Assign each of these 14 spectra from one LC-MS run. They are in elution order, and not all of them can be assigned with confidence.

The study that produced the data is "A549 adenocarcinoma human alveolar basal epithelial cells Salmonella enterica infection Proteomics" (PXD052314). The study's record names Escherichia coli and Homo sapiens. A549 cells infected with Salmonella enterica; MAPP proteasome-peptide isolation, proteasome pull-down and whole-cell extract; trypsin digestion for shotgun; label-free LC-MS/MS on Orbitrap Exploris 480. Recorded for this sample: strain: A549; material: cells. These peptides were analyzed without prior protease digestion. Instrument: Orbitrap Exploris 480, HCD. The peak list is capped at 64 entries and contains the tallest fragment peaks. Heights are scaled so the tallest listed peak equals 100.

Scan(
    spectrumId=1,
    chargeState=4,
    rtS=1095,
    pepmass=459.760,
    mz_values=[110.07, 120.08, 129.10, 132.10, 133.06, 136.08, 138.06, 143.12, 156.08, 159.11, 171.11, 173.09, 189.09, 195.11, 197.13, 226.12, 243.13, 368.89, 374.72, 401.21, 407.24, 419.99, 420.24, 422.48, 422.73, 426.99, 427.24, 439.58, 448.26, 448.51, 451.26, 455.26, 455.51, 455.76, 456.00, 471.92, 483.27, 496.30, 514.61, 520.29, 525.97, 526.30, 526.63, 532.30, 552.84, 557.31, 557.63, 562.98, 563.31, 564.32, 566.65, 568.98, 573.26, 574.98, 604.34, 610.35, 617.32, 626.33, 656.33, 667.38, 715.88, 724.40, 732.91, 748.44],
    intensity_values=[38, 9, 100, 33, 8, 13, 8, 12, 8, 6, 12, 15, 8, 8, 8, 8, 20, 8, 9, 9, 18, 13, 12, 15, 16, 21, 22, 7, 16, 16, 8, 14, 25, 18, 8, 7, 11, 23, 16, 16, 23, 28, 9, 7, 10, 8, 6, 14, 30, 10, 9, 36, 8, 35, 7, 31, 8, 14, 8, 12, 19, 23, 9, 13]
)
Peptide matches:
1) TRGLAHRAKLDNNKEL (confidence 90%)
Intensity explained: 39%
Bonds covered: 7 of 15
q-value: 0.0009
Species: Homo sapiens
Neutral mass: 1835.011 Da
Ions assigned:
  110.07 imm(H)
  132.10 y1
  243.13 y2-H2O
  368.89 b10³⁺
  407.24 b11³⁺
  455.26 precursor-H2O⁴⁺
  455.51 precursor-NH3⁴⁺
  455.76 precursor-NH3⁴⁺ iso1
  483.27 b13³⁺
  496.30 b9²⁺
  525.97 b14³⁺
  526.30 b14³⁺ iso1
  552.84 b10²⁺
  568.98 b15³⁺
  610.35 b11²⁺
  617.32 y5
  667.38 b12²⁺
  715.88 b13-NH3²⁺
  724.40 b13²⁺

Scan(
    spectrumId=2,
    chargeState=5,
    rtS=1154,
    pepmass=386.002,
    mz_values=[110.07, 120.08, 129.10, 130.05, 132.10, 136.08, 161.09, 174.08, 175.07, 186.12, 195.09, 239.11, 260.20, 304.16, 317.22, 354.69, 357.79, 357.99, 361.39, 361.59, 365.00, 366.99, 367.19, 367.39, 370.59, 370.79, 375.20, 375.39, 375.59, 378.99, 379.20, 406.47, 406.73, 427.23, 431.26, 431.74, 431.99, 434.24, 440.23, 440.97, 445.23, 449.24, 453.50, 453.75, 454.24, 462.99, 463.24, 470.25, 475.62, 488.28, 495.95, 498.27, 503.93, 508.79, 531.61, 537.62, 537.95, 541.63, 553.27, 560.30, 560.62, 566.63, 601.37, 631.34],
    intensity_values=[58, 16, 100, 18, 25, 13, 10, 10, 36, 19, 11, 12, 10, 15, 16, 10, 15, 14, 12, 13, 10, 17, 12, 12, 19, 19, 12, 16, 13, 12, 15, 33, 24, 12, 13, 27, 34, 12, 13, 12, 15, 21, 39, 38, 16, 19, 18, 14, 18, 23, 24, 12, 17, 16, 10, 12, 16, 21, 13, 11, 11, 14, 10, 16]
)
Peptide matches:
1) DSTHGKFHGTVKAENGKL (confidence 99%)
Intensity explained: 24%
Bonds covered: 10 of 17
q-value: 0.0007
Species: Homo sapiens
Neutral mass: 1924.974 Da
Ions assigned:
  110.07 imm(H)
  120.08 imm(F)
  132.10 y1
  175.07 a2
  260.20 y2
  317.22 y3
  431.26 y4
  434.24 y12³⁺
  470.25 internal-HGKF
  495.95 y14³⁺
  508.79 y10²⁺
  541.63 y15³⁺
  560.30 y5
  631.34 y6

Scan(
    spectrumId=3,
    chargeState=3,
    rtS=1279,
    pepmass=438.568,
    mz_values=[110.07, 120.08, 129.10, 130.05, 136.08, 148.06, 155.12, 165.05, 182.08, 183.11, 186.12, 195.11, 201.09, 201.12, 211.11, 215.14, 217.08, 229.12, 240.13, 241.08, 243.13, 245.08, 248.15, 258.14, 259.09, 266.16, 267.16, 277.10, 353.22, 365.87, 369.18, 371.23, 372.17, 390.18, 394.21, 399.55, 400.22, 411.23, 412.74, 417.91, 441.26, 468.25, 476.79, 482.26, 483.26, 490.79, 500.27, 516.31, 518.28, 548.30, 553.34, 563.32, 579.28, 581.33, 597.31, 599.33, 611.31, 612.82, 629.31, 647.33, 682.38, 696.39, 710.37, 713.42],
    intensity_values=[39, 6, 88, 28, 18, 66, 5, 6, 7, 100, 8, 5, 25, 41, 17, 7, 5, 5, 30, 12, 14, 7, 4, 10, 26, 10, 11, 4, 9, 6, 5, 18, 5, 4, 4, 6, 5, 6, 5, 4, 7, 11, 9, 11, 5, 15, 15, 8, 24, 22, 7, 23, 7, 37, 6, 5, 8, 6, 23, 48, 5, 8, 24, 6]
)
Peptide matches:
1) HKAIM(+15.99)VKGVDEA (confidence 90%)
Intensity explained: 14%
Bonds covered: 8 of 11
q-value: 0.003
Species: Homo sapiens
Neutral mass: 1312.682 Da
Ions assigned:
  110.07 imm(H)
  201.09 y2-H2O
  248.15 b2-H2O
  266.16 b2
  412.74 b7²⁺
  441.26 b8²⁺
  490.79 b9²⁺
  548.30 b10²⁺
  597.31 b5
  612.82 b11²⁺
  696.39 b6

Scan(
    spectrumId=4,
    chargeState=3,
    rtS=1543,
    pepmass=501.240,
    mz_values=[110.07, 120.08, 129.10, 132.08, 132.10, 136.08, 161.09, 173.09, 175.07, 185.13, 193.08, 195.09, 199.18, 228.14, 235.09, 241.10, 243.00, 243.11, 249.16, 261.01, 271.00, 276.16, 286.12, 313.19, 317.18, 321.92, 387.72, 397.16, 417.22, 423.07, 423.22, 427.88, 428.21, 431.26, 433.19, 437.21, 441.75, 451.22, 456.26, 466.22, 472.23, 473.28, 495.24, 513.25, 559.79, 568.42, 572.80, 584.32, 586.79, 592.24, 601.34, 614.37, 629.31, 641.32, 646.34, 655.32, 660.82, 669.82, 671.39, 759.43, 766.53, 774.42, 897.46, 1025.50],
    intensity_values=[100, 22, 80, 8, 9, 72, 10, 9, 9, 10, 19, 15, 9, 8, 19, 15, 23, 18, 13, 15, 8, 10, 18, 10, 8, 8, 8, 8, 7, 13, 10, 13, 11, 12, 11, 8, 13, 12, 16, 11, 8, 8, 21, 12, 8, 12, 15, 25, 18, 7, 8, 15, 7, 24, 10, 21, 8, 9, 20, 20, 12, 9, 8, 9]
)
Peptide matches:
1) YLRKEGYDFHSS (confidence 90%)
Intensity explained: 34%
Bonds covered: 5 of 11
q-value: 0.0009
Species: Homo sapiens
Neutral mass: 1500.698 Da
Ions assigned:
  110.07 imm(H)
  120.08 imm(F)
  136.08 imm(Y)
  175.07 y2-H2O
  193.08 y2
  249.16 a2
  495.24 precursor-H2O³⁺
  513.25 b8²⁺
  586.79 b9²⁺
  592.24 y5
  655.32 b10²⁺
  660.82 y11-H2O²⁺
  669.82 y11²⁺
  1025.50 b8

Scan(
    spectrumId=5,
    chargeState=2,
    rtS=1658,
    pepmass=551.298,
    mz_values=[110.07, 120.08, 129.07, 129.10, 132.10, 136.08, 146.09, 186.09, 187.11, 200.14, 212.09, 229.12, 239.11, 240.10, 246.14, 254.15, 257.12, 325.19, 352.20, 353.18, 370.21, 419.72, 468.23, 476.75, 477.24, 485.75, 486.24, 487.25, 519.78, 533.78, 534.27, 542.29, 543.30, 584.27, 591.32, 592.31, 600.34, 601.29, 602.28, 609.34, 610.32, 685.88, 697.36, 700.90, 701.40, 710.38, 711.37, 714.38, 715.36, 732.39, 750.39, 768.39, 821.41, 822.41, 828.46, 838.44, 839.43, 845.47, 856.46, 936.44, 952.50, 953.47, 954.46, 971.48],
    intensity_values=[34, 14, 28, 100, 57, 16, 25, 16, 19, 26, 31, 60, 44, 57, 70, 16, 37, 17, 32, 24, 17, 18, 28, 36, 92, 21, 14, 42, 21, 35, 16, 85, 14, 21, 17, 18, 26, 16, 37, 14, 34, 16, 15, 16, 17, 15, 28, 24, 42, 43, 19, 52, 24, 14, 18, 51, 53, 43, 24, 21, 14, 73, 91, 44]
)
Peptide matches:
1) QQIKETGANL (confidence 90%)
Intensity explained: 57%
Bonds covered: 4 of 9
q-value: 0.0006
Species: Homo sapiens
Neutral mass: 1100.581 Da
Ions assigned:
  129.07 internal-GA
  132.10 y1
  186.09 internal-AN
  229.12 y2-NH3
  239.11 b2-H2O
  240.10 b2-NH3
  246.14 y2
  257.12 b2
  352.20 b3-H2O
  353.18 b3-NH3
  370.21 b3
  419.72 b8-H2O²⁺
  476.75 b9-H2O²⁺
  477.24 b9-NH3²⁺
  485.75 b9²⁺
  542.29 precursor-H2O²⁺
  609.34 b5-H2O
  610.32 b5-NH3
  710.38 b6-H2O
  711.37 b6-NH3
  714.38 y7-H2O
  715.36 y7-NH3
  732.39 y7
  768.39 b7-NH3
  828.46 a8
  838.44 b8-H2O
  839.43 b8-NH3
  845.47 y8
  856.46 b8
  953.47 b9-NH3

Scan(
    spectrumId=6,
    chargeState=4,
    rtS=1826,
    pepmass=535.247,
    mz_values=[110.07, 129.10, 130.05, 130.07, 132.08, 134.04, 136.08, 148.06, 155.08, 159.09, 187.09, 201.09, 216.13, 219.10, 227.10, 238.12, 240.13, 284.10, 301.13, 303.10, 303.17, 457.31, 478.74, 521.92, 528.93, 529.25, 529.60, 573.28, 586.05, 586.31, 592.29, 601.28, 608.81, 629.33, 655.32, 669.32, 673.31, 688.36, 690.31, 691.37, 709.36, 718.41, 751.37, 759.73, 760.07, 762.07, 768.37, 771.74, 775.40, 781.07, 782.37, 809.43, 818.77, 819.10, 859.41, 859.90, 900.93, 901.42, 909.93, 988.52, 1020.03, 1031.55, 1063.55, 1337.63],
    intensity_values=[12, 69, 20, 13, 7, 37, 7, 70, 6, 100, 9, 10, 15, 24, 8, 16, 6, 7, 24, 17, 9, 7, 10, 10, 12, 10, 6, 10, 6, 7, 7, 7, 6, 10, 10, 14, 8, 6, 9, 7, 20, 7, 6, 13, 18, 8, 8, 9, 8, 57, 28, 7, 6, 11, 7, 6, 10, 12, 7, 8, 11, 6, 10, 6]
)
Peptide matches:
1) YHFHRMEKAHPEPGTWD (confidence 90%)
Intensity explained: 31%
Bonds covered: 6 of 16
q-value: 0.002
Species: Homo sapiens
Neutral mass: 2136.959 Da
Ions assigned:
  110.07 imm(H)
  134.04 y1
  136.08 imm(Y)
  159.09 imm(W)
  301.13 b2
  521.92 b12³⁺
  573.28 b14³⁺
  669.32 b10²⁺
  690.31 y12-H2O²⁺
  782.37 b12²⁺
  859.41 b14²⁺
  900.93 b15-H2O²⁺
  901.42 b15-NH3²⁺
  909.93 b15²⁺
  1337.63 b10

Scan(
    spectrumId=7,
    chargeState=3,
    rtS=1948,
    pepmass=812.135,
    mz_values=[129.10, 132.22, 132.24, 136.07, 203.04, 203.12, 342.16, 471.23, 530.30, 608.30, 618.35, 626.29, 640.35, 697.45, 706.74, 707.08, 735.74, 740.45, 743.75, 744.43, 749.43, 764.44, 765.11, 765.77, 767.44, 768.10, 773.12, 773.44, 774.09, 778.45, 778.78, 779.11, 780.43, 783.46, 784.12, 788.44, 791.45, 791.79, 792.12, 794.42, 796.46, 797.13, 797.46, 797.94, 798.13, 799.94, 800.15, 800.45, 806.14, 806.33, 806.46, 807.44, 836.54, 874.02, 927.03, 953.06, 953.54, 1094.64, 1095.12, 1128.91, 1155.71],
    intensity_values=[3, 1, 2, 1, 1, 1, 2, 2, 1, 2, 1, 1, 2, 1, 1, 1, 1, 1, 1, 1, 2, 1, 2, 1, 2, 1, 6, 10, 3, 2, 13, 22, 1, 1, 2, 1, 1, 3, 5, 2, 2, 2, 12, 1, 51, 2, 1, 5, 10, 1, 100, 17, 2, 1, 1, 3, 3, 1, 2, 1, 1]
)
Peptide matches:
1) TKSGRSAHQVARYRPRAPIIAV (confidence 60%)
Neutral mass: 2433.383 Da
Ions assigned:
  136.07 imm(Y)
  530.30 b5
  640.35 b12²⁺
  778.45 y21³⁺
  799.94 b14²⁺
  806.14 precursor-H2O³⁺
  806.46 precursor-NH3³⁺
  836.54 y8
  874.02 y15²⁺
  953.06 y17²⁺
  953.54 b17-NH3²⁺
  1155.71 y10

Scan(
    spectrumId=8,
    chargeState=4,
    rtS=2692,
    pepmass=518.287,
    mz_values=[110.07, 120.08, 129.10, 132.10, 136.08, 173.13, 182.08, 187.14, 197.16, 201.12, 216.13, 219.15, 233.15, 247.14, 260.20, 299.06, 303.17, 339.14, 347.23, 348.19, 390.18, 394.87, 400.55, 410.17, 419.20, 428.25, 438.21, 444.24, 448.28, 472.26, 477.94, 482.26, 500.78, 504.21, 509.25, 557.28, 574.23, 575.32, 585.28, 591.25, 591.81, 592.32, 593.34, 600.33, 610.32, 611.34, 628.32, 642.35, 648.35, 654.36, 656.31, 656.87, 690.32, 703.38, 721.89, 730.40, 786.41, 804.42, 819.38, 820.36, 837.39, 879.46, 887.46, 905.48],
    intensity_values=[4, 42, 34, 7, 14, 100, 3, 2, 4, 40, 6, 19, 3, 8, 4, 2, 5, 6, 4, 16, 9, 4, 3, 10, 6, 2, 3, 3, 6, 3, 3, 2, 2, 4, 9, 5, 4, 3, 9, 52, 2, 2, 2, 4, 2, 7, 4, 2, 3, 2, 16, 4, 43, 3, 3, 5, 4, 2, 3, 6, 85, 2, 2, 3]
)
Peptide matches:
1) KIADGSVKREDIFYTSKL (confidence 99%)
Intensity explained: 18%
Bonds covered: 10 of 17
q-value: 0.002
Neutral mass: 2069.119 Da
Ions assigned:
  120.08 imm(F)
  132.10 y1
  136.08 imm(Y)
  260.20 y2
  347.23 y3
  400.55 b11³⁺
  428.25 b4
  448.28 y4
  575.32 b15³⁺
  591.81 b11-NH3²⁺
  593.34 y5-H2O
  600.33 b11²⁺
  610.32 y16³⁺
  611.34 y5
  648.35 b12-NH3²⁺
  654.36 b7-NH3
  656.87 b12²⁺
  721.89 b13-NH3²⁺
  730.40 b13²⁺
  879.46 y15²⁺
Probably mixed in: SLFVSNHAY (2+), giving y1 182.08, b2 201.12, b3 348.19, y3 390.18, y5 591.25, y6 690.32, y7 837.39

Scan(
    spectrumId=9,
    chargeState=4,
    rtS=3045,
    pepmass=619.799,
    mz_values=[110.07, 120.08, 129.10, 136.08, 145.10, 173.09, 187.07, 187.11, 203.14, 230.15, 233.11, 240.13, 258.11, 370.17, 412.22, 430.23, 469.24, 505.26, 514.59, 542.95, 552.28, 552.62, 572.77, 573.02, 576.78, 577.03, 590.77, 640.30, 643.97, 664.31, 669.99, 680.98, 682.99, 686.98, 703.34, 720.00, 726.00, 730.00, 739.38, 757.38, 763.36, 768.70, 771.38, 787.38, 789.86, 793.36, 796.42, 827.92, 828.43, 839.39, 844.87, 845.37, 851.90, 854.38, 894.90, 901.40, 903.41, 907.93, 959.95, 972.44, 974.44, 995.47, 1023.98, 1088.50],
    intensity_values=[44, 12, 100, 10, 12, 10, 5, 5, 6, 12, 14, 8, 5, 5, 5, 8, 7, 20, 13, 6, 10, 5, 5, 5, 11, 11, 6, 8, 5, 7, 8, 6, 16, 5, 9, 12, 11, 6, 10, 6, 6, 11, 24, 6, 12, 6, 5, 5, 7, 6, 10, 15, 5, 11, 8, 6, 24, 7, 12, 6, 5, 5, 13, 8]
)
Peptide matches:
1) ATKEGALCEENMRGVRFDVHDV (confidence 90%)
Intensity explained: 37%
Bonds covered: 10 of 21
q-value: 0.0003
Species: Homo sapiens
Neutral mass: 2475.167 Da
Ions assigned:
  110.07 imm(H)
  120.08 imm(F)
  145.10 a2
  173.09 b2
  233.11 y2
  258.11 internal-EGA
  370.17 y3
  412.22 b4-H2O
  430.23 b4
  469.24 y4
  576.78 y20⁴⁺
  577.03 y20⁴⁺ iso1
  640.30 y16³⁺
  669.99 b18³⁺
  682.99 y18³⁺
  726.00 y19³⁺
  768.70 y20³⁺
  787.38 y13²⁺
  851.90 y14²⁺
  894.90 y15-NH3²⁺
  959.95 y16²⁺
  995.47 y17²⁺
  1023.98 y18²⁺
  1088.50 y19²⁺

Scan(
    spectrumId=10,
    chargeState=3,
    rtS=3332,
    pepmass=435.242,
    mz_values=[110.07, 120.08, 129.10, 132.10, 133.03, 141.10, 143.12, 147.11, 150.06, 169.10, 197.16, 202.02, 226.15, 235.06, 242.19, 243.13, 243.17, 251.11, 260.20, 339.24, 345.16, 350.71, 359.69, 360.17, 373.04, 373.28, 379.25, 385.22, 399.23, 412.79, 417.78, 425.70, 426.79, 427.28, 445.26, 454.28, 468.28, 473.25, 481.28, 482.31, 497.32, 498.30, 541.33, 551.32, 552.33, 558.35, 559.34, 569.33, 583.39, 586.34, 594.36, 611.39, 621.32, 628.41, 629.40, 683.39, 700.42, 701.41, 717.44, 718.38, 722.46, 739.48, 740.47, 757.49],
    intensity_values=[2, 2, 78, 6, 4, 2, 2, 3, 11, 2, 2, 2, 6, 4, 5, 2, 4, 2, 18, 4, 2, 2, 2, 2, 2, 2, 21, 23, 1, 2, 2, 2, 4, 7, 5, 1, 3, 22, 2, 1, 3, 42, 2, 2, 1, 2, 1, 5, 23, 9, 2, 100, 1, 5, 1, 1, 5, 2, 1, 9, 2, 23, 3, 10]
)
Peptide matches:
1) KGACLLPKIETM (confidence 90%)
Intensity explained: 14%
Bonds covered: 6 of 11
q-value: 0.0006
Species: Bos taurus
Neutral mass: 1302.704 Da
Ions assigned:
  120.08 b3-H2O²⁺
  150.06 y1
  169.10 b2-NH3
  251.11 y2
  359.69 y6²⁺
  360.17 b4
  445.26 a5
  454.28 b9-NH3²⁺
  473.25 b5
  558.35 a6
  586.34 b6
  621.32 y5
  683.39 b7
  718.38 y6

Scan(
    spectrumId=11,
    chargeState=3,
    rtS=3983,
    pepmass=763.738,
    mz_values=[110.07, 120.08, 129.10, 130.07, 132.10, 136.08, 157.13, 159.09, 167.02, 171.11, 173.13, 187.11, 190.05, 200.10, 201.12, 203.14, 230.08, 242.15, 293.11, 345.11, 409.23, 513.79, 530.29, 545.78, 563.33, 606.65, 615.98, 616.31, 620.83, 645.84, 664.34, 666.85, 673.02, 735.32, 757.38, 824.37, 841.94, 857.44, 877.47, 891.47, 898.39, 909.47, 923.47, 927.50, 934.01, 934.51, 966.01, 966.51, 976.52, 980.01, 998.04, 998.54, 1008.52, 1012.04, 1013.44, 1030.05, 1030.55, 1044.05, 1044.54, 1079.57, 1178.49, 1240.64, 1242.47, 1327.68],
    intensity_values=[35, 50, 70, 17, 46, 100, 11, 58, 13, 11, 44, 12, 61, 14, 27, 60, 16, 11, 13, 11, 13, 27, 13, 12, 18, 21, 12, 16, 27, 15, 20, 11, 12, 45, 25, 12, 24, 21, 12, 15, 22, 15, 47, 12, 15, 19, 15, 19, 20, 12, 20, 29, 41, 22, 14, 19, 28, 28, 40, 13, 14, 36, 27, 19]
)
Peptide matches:
1) NRMLKQM(+15.99)LFRYQGYIGAAL (confidence 55%)
2) NRM(+15.99)LKQMLFRYQGYIGAAL (confidence 35%)
The site of the modification is ambiguous.
Species: Homo sapiens
Neutral mass: 2288.192 Da
Ions assigned (top candidate):
  120.08 imm(F)
  132.10 y1
  136.08 imm(Y)
  200.10 internal-GAA
  203.14 y2
  242.15 internal-IGA
  841.94 b13²⁺
  923.47 b14²⁺
  980.01 b15²⁺
  1008.52 b16²⁺
  1044.05 b17²⁺
  1044.54 b17²⁺ iso1
  1079.57 b18²⁺

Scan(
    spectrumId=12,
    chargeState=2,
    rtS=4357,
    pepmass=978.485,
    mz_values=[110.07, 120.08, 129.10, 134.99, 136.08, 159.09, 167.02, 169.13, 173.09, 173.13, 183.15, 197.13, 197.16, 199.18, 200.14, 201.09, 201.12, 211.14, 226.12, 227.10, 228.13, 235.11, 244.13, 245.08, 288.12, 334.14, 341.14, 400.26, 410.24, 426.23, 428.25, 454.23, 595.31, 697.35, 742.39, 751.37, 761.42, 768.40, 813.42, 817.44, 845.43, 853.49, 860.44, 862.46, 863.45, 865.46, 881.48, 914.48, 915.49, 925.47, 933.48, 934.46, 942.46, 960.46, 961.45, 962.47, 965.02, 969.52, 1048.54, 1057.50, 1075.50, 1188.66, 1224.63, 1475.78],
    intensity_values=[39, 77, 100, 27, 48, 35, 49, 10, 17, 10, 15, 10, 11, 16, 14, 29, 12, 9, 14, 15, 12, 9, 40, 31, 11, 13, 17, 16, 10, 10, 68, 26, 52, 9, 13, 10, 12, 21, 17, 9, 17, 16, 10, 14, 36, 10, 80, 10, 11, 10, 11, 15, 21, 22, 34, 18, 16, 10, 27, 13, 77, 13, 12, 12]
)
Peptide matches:
1) KDAIPENLPPLTADFAED (confidence 90%)
Intensity explained: 41%
Bonds covered: 5 of 17
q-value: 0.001
Species: Bos taurus
Neutral mass: 1954.955 Da
Ions assigned:
  120.08 imm(F)
  226.12 b2-H2O
  227.10 b2-NH3
  244.13 b2
  245.08 y2-H2O
  288.12 internal-TAD
  341.14 internal-PEN
  400.26 a4
  410.24 b4-H2O
  428.25 b4
  454.23 internal-IPEN
  595.31 internal-PPLTAD
  751.37 b7-NH3
  853.49 a8
  881.48 b8
  1057.50 y10-H2O
  1075.50 y10
  1188.66 b11
  1475.78 b14

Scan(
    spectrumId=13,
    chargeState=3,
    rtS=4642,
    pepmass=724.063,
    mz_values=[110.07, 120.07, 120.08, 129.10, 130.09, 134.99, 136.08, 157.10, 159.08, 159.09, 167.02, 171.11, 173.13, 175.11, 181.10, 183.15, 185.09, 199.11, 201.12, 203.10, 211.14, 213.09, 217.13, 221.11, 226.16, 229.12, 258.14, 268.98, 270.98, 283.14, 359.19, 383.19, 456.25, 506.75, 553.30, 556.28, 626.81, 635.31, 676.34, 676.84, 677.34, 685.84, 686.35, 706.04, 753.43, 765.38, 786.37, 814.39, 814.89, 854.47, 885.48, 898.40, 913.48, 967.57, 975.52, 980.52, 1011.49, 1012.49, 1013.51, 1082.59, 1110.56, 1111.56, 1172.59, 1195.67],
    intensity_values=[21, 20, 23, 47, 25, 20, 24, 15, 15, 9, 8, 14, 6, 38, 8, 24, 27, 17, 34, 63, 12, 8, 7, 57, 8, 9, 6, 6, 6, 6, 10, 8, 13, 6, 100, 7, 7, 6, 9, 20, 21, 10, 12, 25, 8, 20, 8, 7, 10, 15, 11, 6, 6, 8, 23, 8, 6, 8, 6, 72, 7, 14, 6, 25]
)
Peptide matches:
1) DLTSLRAPLDIPIPDPPPKD (confidence 90%)
Intensity explained: 30%
Bonds covered: 9 of 19
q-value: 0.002
Species: Homo sapiens
Neutral mass: 2169.167 Da
Ions assigned:
  201.12 a2
  229.12 b2
  359.19 y3
  383.19 y7²⁺
  456.25 y4
  553.30 y5
  765.38 y7
  854.47 b8
  967.57 b9
  975.52 y9
  1082.59 b10
  1195.67 b11

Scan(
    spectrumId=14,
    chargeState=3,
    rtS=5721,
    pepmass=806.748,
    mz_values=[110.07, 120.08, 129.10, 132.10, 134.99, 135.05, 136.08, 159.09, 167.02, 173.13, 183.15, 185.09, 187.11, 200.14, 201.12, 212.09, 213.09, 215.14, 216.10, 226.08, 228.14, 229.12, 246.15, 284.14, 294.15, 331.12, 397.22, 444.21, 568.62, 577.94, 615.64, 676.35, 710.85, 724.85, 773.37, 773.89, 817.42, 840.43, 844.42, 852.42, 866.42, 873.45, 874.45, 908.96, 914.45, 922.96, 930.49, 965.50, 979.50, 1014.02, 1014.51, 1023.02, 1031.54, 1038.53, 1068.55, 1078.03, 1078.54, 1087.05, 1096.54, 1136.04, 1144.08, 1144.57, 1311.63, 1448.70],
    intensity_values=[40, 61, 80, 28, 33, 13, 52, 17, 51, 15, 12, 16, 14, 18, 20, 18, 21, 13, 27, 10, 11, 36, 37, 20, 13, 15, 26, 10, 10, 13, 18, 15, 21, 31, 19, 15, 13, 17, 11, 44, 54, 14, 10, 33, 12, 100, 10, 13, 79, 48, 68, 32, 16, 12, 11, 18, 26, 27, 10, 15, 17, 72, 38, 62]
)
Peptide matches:
1) PDTDWARLLQDHPWLLSQNL (confidence 99%)
Intensity explained: 54%
Bonds covered: 11 of 19
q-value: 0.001
Species: Homo sapiens
Neutral mass: 2417.222 Da
Ions assigned:
  110.07 imm(H)
  132.10 y1
  159.09 imm(W)
  173.13 internal-LS-CO
  185.09 a2
  201.12 internal-LS
  213.09 b2
  216.10 internal-SQ
  228.14 y2-H2O
  229.12 y2-NH3
  246.15 y2
  284.14 internal-PW
  397.22 internal-PWL
  444.21 y4-NH3
  724.85 b12²⁺
  773.37 b13²⁺
  866.42 b14²⁺
  914.45 b15-NH3²⁺
  922.96 b15²⁺
  979.50 b16²⁺
  1014.02 b17-H2O²⁺
  1014.51 b17-NH3²⁺
  1023.02 b17²⁺
  1068.55 b9
  1078.03 b18-H2O²⁺
  1078.54 b18-NH3²⁺
  1087.05 b18²⁺
  1311.63 b11
  1448.70 b12